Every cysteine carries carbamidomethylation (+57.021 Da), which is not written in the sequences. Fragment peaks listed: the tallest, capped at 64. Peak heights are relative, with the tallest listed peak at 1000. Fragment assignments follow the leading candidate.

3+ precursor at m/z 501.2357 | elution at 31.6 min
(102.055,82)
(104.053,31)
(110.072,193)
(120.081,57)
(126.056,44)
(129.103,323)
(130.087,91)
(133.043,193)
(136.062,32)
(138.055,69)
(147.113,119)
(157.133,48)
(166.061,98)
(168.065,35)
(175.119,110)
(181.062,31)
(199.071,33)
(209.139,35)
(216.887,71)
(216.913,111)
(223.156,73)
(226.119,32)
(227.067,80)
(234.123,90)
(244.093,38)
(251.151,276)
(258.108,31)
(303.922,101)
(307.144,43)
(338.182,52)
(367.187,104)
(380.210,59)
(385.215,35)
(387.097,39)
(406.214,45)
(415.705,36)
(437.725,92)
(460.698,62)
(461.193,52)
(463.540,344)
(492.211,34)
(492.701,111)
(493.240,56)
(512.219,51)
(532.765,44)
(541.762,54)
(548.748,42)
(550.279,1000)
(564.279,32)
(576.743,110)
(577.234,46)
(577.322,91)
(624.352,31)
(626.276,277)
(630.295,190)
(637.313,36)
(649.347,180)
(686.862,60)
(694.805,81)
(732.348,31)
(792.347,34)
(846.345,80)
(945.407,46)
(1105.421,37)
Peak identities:
y1 +K	147.113
y2 +C	307.144
y3 +V	406.214
y8^2	512.219
y9^2 +E	576.743
y10^2 +V	626.276
y11^2 +H	694.805
y11^3	463.540
b2 +LH	251.151
b9^2	548.748
y1-H2O	129.103
y1-NH3	130.087
a2	223.156
imm E	102.055
imm H	110.072
imm C(cam)	133.043
Plausible peptides: {"LHVEGERCDVCK": "99%"}
Elemental formula: C60H100N20O21S2
Error: +2.6 ppm
Explained intensity: 38%
Backbone bonds with an ion: 7 of 11
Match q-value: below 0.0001
Organism: Mus musculus
Neutral mass: 1500.685 Da

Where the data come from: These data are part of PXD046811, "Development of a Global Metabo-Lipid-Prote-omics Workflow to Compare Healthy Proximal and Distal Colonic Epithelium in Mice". Source organism: Mus musculus. The sample: genotype: wild type; health: healthy. Protease used: trypsin. Fragmentation by HCD; spectra measured on Q Exactive HF-X.